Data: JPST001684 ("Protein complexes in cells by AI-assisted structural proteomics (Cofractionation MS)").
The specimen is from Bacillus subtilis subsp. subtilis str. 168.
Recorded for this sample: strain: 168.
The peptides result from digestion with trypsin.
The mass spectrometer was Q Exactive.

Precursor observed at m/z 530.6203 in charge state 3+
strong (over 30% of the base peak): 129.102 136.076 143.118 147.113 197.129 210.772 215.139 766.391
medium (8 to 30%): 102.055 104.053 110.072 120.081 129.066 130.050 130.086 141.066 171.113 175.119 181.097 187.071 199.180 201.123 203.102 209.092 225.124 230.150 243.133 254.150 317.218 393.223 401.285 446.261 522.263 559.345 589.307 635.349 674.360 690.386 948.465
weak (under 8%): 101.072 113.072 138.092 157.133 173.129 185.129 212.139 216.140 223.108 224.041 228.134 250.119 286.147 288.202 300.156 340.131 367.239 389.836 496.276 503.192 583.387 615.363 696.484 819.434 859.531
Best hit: ELGLTKEEMLEGIK [high]
Calculated monoisotopic mass: 1588.8382 Da | Error: +0.5 ppm | Matched intensity: 40% | Bond coverage: 10 of 13 | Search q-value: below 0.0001 | From protein: Uncharacterized HTH-type transcriptional regulator YhcF (yhcF, P54590)
Fragment annotation:
129.102  y1-H2O
215.139  a2
147.113  y1
948.465  y8
130.086  y1-NH3
225.124  b2-H2O
317.218  y3
446.261  y4
102.055  a1
104.053  immonium M
559.345  y5
690.386  y6
243.133  b2
674.360  y12++
589.307  y10++
496.276  b5-H2O
300.156  b3
819.434  y7